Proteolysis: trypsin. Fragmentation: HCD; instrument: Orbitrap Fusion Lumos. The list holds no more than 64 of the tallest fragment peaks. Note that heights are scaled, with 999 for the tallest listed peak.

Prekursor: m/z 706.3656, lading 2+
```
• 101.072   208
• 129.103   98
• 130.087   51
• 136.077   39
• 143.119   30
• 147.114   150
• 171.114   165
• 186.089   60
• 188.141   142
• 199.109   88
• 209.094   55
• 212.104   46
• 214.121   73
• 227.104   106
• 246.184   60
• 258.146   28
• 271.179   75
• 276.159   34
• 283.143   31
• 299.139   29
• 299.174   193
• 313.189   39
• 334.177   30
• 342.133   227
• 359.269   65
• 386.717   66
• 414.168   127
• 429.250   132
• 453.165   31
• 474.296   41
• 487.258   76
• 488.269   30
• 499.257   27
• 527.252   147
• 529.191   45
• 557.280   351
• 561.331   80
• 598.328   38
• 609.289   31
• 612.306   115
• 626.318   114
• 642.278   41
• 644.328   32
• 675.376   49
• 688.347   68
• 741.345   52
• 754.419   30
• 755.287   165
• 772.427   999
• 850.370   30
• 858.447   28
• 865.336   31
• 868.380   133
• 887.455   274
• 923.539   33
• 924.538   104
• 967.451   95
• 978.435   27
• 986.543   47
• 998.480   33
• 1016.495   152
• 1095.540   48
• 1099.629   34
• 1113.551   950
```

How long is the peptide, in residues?
Peptide length = 13 residues.

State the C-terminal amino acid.
Residue: lysine (K).

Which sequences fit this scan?
LGQPEDPNSDLVK
Chance of being right: 0.99
Also possible: n/a

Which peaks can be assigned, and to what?
101.07 → immonium Q
129.10 → y1-H2O
130.09 → y1-NH3
143.12 → a2
147.11 → y1
171.11 → b2
186.09 → int GQ
199.11 → int PE-CO
209.09 → int PE-H2O
212.10 → int PN
227.10 → int PE
246.18 → y2
271.18 → a3
283.14 → int GQP
299.14 → int PNS
299.17 → b3
342.13 → int PED
359.27 → y3
386.72 → y7++
414.17 → int DPNS
474.30 → y4
527.25 → int PNSDL
557.28 → y10++
561.33 → y5
612.31 → y11-H2O++
626.32 → int PNSDLV
675.38 → y6
754.42 → y7-H2O
772.43 → y7
887.46 → y8
998.48 → y9-H2O
1016.50 → y9
1095.54 → y10-H2O
1113.55 → y10

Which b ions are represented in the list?
b2 and b3.

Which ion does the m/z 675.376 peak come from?
m/z 675.376 is assigned as y6, that is, the last 6 residues (NSDLVK), charge 1+.

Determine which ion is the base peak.
What appears at m/z 772.427 is y7, namely the last 7 residues (PNSDLVK), charge 1+.